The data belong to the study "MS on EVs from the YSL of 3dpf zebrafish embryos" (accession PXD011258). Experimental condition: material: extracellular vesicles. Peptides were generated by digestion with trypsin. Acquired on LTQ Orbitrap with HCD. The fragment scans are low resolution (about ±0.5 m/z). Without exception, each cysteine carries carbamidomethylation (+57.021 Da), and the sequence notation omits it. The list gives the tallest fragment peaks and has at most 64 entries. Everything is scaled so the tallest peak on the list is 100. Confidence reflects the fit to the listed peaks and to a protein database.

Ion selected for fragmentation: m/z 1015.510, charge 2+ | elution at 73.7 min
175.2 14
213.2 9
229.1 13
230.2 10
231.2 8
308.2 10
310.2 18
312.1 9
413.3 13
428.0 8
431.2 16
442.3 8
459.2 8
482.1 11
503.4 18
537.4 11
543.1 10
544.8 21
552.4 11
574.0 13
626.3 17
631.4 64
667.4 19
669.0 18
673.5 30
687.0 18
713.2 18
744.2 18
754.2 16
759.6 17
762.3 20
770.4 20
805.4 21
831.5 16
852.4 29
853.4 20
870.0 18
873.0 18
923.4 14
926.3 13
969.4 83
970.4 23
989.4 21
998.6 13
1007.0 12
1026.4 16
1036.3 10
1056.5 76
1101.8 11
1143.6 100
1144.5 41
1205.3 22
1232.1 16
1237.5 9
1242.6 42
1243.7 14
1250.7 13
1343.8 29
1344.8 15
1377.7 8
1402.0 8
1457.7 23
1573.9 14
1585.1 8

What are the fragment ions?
{"y(1) +R": 175.2, "y(3) +QQ": 431.2, "y(5) +SL": 631.4, "y(6) +Q": 759.6, "y(8) +PL": 969.4, "y(9) +S": 1056.5, "y(10) +S": 1143.6, "y(11) +V": 1242.6, "y(12) +T": 1343.8, "y(13) +N": 1457.7, "b(4)": 459.2, "b(6) +NN": 687.0, "y(3)-H2O": 413.3, "b(2)-H2O": 213.2, "b(7)-H2O": 770.4, "y(8) isotope": 970.4, "y(10) isotope": 1144.5, "y(11) isotope": 1243.7, "y(12) isotope": 1344.8}

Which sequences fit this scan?
ETIDNNTVSSPLQSLQQR [0.99]

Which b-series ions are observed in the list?
b4 and b6.

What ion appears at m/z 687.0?
m/z: 687.0 | Ion: b(6) | Description: the first 6 residues (ETIDNN), charge 1+

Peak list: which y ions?
y1, y3, y5, y6, y8, y9, y10, y11, y12 and y13.

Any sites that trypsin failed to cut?
No, none.